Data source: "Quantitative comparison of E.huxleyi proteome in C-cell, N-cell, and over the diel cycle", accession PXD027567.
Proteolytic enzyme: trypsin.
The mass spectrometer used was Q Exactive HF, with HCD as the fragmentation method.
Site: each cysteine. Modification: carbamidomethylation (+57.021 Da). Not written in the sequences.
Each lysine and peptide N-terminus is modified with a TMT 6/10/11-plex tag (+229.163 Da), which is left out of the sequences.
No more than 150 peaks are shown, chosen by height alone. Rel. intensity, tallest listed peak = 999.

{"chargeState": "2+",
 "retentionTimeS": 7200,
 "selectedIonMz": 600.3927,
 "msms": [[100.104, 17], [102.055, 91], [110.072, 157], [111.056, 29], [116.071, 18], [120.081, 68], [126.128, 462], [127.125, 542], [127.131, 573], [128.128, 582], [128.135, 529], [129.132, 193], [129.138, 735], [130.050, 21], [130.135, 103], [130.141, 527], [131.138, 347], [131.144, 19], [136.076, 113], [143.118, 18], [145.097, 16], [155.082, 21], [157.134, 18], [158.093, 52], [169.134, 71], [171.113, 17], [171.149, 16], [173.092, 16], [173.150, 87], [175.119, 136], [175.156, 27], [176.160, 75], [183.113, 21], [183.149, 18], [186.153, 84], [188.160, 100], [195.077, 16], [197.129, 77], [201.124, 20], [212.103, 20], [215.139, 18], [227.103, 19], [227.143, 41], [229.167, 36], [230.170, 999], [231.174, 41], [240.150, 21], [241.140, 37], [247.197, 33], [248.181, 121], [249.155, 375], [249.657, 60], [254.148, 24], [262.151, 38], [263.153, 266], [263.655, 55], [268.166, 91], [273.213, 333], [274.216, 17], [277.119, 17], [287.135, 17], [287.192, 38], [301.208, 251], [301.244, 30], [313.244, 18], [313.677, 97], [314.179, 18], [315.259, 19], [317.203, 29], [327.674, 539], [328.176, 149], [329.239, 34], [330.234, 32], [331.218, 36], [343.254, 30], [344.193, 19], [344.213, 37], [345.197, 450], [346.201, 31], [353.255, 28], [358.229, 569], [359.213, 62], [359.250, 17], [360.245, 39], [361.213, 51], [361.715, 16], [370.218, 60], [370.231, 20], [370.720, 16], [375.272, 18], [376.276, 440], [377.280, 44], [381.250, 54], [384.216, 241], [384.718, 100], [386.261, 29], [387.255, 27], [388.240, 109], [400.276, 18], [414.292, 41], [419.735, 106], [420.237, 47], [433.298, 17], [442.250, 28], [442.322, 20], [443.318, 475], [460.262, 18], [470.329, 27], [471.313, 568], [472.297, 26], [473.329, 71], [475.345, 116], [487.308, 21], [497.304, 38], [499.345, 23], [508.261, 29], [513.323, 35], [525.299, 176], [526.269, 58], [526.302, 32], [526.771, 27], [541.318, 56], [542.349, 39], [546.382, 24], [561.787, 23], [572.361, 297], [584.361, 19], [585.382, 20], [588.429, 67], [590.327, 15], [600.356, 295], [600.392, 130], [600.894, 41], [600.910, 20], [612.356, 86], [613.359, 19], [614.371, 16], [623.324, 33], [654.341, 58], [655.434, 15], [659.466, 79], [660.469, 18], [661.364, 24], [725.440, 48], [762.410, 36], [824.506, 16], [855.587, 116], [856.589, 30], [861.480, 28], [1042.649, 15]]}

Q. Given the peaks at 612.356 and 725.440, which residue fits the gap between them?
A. The separation is 113.084, consistent with leucine or isoleucine (L/I) at residue mass 113.084.

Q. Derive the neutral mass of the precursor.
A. The value is 1198.771 Da, the product of (m/z − 1.00728) and 2.

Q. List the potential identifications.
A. {"DPVALVK": 0.98}

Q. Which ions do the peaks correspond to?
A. 376.276 is y1; 475.345 is y2; 588.429 is y3; 659.466 is y4; 330.234 is y4(2+); 855.587 is y6; 345.197 is b1; 442.250 is b2; 541.318 is b3; 612.356 is b4; 725.440 is b5; 824.506 is b6; 359.250 is y1-17; 317.203 is a1; 513.323 is a3; 584.361 is a4; 600.392 is p(2+); 230.170 is cleaved tag; 126.128 is reporter; 127.125 is reporter; 127.131 is reporter; 128.128 is reporter; 128.135 is reporter; 129.132 is reporter; 129.138 is reporter; 130.135 is reporter; 130.141 is reporter; 131.138 is reporter; 131.144 is reporter; 231.174 is cleaved tag M+1; 346.201 is b1 M+1; 377.280 is y1 M+1; 600.894 is p(2+) M+1; 613.359 is b4 M+1; 660.469 is y4 M+1; 856.589 is y6 M+1

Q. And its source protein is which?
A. pyruvate dehydrogenase (acetyl-transferring) (EHUX00137_LOCUS42492, A0A7S3X2L0), residues 371 to 377; the same sequence is also encoded elsewhere (other genes: 6).

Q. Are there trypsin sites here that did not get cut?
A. No missed sites.

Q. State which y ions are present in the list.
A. y1, y2, y3, y4 and y6.

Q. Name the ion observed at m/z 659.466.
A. The ion y4 accounts for m/z 659.466: the last 4 residues (ALVK), charge 1+.